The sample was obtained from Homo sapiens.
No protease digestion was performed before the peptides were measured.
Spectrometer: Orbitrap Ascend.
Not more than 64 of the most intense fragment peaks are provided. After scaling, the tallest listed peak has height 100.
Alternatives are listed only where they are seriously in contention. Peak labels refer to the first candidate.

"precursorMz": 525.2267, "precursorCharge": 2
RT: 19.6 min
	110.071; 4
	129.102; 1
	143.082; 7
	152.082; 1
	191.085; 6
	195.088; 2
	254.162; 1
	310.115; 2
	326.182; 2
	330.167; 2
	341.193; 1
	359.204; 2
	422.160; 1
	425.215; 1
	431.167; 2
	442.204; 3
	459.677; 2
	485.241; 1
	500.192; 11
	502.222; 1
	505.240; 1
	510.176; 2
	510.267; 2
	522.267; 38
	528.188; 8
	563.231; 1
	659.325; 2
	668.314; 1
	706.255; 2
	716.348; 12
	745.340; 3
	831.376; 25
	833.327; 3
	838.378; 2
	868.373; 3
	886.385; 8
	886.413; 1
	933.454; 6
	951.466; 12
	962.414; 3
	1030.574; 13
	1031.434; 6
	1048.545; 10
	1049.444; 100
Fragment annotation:
y3 +SRY 425.215
y4 +P 522.267
y5 +H 659.325
y5++ 330.167
y6 +G 716.348
y7 +D 831.376
y8 +M 962.414
b5 528.188
b8 +PSR 868.373
y4-NH3 505.240
b5-H2O 510.176
a2 191.085
a5 500.192
prec 1049.444
DGH internal 310.115
PSR internal 341.193
H immonium 110.071
Peptide candidates:
1) SMDGHPSRY | 0.99
Formula: C43H64N14O15S
Calculated mass: 1048.4396 Da
Matched intensity: 70%
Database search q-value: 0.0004
From protein: Protein argonaute-4 (AGO4, Q9HCK5)
Protein positions: 609-617
Organism: Homo sapiens
Order not shown by the fragments: S7-R8